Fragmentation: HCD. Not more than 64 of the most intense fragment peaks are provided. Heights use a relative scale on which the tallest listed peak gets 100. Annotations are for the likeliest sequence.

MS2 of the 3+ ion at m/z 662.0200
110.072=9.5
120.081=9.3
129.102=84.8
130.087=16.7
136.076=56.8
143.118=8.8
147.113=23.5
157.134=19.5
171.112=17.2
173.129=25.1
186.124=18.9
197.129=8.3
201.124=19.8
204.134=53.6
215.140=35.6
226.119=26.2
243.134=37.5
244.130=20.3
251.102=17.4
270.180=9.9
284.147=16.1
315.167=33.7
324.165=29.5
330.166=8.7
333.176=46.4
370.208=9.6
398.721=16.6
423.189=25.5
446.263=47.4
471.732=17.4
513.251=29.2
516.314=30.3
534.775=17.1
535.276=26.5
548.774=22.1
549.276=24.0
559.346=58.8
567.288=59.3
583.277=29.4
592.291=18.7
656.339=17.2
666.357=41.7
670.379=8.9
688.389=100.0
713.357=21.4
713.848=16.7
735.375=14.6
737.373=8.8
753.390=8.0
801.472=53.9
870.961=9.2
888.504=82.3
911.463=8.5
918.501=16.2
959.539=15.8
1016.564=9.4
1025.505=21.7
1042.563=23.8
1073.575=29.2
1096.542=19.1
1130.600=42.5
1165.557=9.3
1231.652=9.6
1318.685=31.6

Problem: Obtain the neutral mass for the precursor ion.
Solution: 1983.038 Da, which is the difference m/z − 1.00728 multiplied by 3.

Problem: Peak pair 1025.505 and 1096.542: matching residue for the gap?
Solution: The separation is 71.037, consistent with alanine (A) at residue mass 71.037.

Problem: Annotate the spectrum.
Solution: 147.113 is y1, 204.134 is y2, 333.176 is y3, 446.263 is y4, 559.346 is y5, 688.389 is y6, 801.472 is y7, 888.504 is y8, 959.539 is y9, 1016.564 is y10, 1073.575 is y11, 1130.600 is y12, 1231.652 is y13, 1318.685 is y14, 870.961 is y18++, 244.130 is b2, 567.288 is b5, 284.147 is b5++, 666.357 is b6, 753.390 is b7, 911.463 is b9, 1025.505 is b11, 513.251 is b11++, 1096.542 is b12, 548.774 is b12++, 592.291 is b13++, 713.357 is b15++, 129.102 is y1-H2O, 130.087 is y1-NH3, 186.124 is y2-H2O, 315.167 is y3-H2O, 670.379 is y6-H2O, 226.119 is b2-H2O, 549.276 is b5-H2O, 735.375 is b7-H2O, 1165.557 is b13-H2O, 583.277 is b13-H2O++, 656.339 is precursor-NH3+++, 173.129 is internal SL-CO, 201.124 is internal SL, 215.140 is internal LE-CO, 243.134 is internal LE, 324.165 is internal VSH, 330.166 is internal SLE, 110.072 is Imm-H

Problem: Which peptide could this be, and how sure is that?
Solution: DKVSHVSTGGGASLELLEGK
Assignment confidence: 0.99

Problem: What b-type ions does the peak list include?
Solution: b2, b5, b6, b7, b9, b11, b12, b13 and b15.

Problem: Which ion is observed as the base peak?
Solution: m/z 688.389 corresponds to y6, i.e. the last 6 residues (ELLEGK), charge 1+.

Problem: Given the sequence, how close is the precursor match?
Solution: Error in ppm: +5.5 (calculated m/z 662.0164).